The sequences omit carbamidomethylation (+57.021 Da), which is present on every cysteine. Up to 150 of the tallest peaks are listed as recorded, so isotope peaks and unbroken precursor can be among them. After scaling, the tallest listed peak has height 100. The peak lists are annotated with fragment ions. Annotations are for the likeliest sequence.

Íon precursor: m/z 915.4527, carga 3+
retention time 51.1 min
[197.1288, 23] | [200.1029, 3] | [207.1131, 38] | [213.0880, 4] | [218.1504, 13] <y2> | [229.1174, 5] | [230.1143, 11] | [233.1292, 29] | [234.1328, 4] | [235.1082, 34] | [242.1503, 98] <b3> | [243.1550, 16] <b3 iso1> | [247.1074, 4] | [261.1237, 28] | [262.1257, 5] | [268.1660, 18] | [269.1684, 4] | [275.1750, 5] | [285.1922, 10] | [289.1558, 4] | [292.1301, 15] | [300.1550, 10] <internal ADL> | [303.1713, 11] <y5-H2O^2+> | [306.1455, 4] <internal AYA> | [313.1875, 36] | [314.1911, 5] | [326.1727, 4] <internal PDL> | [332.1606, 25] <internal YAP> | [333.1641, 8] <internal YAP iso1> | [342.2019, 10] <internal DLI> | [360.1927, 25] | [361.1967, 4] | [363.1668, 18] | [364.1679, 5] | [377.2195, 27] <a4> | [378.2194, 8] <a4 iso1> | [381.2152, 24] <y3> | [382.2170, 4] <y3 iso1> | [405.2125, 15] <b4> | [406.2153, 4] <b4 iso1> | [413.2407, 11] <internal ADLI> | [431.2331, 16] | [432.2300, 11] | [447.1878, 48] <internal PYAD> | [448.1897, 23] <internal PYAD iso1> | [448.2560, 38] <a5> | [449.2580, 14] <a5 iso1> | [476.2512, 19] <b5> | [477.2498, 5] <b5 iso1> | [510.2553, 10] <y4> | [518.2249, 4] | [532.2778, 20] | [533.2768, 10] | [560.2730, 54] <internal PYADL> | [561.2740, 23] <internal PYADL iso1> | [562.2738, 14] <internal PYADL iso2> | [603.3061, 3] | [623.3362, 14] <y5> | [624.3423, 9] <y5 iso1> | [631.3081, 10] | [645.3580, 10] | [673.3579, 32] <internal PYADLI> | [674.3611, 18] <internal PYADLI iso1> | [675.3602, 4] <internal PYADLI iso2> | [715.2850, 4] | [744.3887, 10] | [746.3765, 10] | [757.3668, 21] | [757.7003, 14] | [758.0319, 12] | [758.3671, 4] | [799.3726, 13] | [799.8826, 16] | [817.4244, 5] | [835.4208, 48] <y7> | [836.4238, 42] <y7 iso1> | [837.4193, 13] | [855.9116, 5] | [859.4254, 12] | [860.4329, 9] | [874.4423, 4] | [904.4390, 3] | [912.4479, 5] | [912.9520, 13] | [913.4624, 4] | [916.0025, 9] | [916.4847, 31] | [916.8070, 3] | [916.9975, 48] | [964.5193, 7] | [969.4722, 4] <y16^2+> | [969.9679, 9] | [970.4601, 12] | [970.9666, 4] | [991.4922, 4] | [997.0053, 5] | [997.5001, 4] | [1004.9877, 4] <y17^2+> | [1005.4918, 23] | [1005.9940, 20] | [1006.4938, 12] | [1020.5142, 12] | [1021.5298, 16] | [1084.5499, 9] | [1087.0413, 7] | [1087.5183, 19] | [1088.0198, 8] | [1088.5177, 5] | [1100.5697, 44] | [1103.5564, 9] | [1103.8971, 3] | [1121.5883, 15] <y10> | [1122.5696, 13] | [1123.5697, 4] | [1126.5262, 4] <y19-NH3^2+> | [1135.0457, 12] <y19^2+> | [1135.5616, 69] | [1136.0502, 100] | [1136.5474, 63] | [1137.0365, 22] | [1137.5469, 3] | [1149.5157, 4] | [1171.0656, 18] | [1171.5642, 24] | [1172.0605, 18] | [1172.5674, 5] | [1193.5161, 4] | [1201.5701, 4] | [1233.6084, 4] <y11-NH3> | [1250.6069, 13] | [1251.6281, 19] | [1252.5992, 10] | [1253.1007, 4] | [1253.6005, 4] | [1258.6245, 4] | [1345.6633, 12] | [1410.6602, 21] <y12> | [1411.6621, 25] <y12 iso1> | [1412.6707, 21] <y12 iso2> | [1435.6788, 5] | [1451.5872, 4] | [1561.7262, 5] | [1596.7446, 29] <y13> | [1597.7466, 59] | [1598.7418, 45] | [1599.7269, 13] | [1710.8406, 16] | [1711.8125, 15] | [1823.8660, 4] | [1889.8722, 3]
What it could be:
1. GLAYAPYADLIWCETGKPDLEYAK: very strong
PTMs: only the fixed ones | Calculated monoisotopic mass: 2743.3204 Da | Share of listed intensity explained: 36% | Bonds covered: 13 of 23 | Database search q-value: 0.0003 | Measured neutral mass: 2743.336 Da | Stretches of unproven order: G1-A3, P6-Y7, D9-I11, C13-E14, T15-K17, P18-D19, A23-K24

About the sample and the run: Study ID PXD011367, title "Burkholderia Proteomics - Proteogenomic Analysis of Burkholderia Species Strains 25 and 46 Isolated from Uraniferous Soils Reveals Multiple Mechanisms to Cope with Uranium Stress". The sample comes from Burkholderia sp. H5.7(2011). Experimental condition: strain: SRS-46; genome: SAMN08567954; material: cells; treatment: untreated (no uranium); dose: 0 µM uranium; time: 1 day; medium: 4 M medium with 0.04% yeast extract. Digestion protease: trypsin. The spectra were recorded on Q Exactive.